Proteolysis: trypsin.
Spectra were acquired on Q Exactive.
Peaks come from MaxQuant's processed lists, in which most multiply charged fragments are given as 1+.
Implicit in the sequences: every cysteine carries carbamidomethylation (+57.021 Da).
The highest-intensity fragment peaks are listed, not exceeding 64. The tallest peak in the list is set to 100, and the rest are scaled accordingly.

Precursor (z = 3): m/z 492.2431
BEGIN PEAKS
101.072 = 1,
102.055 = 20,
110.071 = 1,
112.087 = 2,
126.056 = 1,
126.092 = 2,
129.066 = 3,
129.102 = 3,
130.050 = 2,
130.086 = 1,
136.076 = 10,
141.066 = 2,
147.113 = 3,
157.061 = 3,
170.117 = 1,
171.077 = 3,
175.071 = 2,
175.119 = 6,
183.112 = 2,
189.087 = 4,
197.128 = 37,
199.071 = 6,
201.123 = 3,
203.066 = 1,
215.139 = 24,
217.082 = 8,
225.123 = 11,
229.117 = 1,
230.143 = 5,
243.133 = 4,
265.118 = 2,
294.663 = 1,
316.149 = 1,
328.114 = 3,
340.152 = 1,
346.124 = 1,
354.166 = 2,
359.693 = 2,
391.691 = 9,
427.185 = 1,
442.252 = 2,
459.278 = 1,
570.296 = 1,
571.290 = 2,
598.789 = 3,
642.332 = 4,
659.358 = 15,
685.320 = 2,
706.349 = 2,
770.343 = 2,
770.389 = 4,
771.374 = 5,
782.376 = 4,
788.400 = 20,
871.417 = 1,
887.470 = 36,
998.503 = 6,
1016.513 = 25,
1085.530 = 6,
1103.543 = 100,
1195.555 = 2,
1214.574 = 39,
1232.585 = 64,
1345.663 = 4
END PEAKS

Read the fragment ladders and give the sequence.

From precursor m/z 492.2431 and charge 3+, the neutral mass comes to 1473.707 Da.

Take water plus a proton (19.018) as the start and read the y series from the C-terminus:
y1 175.119: +156.101 = R
y3 459.278: +284.159 = a gap consistent with Q + R
y5 659.358: +200.080 = a gap consistent with A + E
y6 788.400: +129.042 = E
y7 887.470: +99.070 = V
y8 1016.513: +129.043 = E
y9 1103.543: +87.030 = S
y10 1232.585: +129.042 = E
y11 1345.663: +113.078 = L/I
Last y ion to whole peptide (MH+): 129.05 = E

What the steps support is ELESEVE[gap 200.080][gap 284.159]R; they leave the rest open. L stands for leucine or isoleucine, which have the same mass.

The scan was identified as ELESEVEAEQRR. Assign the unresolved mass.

200.080 = AE (calculated 200.080)
284.159 = QR (calculated 284.160)
Its calculated mass is 1473.706 Da, and the precursor gives 1473.707.

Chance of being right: 99%
Peak identities: 1103.543 = y9 | 1232.585 = y10 | 1214.574 = y10-H2O | 887.470 = y7 | 1016.513 = y8 | 215.139 = a2 | 102.055 = a1 | 788.400 = y6 | 659.358 = y5 | 225.123 = b2-H2O | 217.082 = internal ES | 1085.530 = y9-H2O | 175.119 = y1 | 998.503 = y8-H2O | 199.071 = internal ES-H2O | 230.143 = y3^2 | 771.374 = y6-NH3 | 770.389 = y6-H2O | 642.332 = y5-NH3 | 189.087 = internal ES-CO | 243.133 = b2 | 1345.663 = y11 | 201.123 = internal EV-CO | 328.114 = internal ESE-H2O | 354.166 = b3-H2O | 112.087 = imm(R-NH3) | 571.290 = y4-NH3 | 442.252 = y3-NH3 | 229.117 = internal EV | 316.149 = internal SEV | 346.124 = internal ESE | 101.072 = imm(Q) | 459.278 = y3 | 294.663 = y4^2